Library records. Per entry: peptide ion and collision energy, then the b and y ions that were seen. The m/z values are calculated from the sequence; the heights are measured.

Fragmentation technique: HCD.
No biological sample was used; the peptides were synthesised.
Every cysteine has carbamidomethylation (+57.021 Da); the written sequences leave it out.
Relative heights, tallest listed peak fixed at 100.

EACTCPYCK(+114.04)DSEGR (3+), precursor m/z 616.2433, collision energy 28
(201.09, 4) [b2]
(232.14, 7) [y2]
(361.12, 3) [b3]
(403.19, 10) [y6++]
(448.22, 8) [y4]
(483.21, 12) [y7++]
(563.24, 19) [y5]
(564.74, 8) [y8++]
(613.27, 100) [y9++]
(693.28, 45) [y10++]
(743.81, 21) [y11++]
(805.38, 8) [y6]
(823.82, 17) [y12++]
(965.41, 11) [y7]
(1128.47, 4) [y8]
(1225.53, 19) [y9]

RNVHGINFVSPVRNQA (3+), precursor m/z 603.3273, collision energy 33
(254.14, 10) [b4++]
(282.65, 27) [b5++]
(339.20, 15) [b6++]
(342.69, 9) [y6++]
(370.22, 5) [b3]
(386.21, 3) [y7++]
(396.22, 100) [b7++]
(469.75, 53) [b8++]
(488.26, 3) [y4]
(507.28, 13) [b4]
(519.29, 5) [b9++]
(562.80, 3) [b10++]
(564.30, 14) [b5]
(587.33, 3) [y5]
(677.38, 8) [b6]
(684.38, 36) [y6]
(771.41, 69) [y7]
(791.43, 10) [b7]
(870.48, 19) [y8]
(938.50, 5) [b8]
(1017.55, 7) [y9]
(1037.56, 2) [b9]
(1131.59, 8) [y10]

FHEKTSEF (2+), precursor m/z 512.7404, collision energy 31
(166.09, 54) [y1]
(285.13, 77) [b2]
(365.68, 9) [b6++]
(414.18, 18) [b3]
(430.20, 16) [b7++]
(439.21, 100) [y7++]
(611.30, 13) [y5]
(730.35, 6) [b6]
(740.35, 37) [y6]
(859.39, 12) [b7]
(877.41, 16) [y7]